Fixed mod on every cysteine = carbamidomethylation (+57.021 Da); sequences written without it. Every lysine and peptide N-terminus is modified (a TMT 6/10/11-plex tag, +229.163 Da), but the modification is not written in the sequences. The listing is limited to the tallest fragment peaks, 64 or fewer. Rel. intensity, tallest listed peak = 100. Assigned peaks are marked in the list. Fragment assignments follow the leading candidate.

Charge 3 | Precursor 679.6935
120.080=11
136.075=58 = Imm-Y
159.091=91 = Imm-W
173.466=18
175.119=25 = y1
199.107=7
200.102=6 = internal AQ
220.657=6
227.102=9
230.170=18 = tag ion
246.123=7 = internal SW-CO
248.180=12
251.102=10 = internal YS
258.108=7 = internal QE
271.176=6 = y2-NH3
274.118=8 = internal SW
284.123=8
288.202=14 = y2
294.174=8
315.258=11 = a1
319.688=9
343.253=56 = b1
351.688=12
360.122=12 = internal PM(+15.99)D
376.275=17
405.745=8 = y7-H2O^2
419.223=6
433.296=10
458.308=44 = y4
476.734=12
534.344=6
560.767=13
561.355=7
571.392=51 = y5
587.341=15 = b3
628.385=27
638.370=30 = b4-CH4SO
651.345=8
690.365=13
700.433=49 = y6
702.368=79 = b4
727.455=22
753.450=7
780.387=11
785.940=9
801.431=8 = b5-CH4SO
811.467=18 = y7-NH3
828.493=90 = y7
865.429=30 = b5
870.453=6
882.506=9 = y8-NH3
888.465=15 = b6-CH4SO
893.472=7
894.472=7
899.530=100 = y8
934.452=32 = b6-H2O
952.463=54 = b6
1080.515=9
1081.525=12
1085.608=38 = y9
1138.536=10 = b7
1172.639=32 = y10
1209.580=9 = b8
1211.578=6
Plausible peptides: {"IPM(+15.99)DYSWAQELGLIR": 0.99}
Chemical formula: C90[13C]4H146N21[15N]O26S; Bond coverage: 12 of 14; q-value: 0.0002; Species: Chaetomium thermophilum; Observed mass: 2036.059 Da; Order not fixed by the main ion series: P2-M3, G12-L13

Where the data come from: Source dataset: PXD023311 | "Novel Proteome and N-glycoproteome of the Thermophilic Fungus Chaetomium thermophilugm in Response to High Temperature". The biological material was derived from Thermochaetoides thermophila. Sample conditions: strain: CGMCC 3.17990; material: mycelium; medium: CCM medium; time: 3 days growth; temperature: 30, 50 and 55 °C mixed in one TMT set; fraction: 15. Peptides were produced with trypsin as the protease. Precursors were fragmented using HCD; instrument: Q Exactive Plus.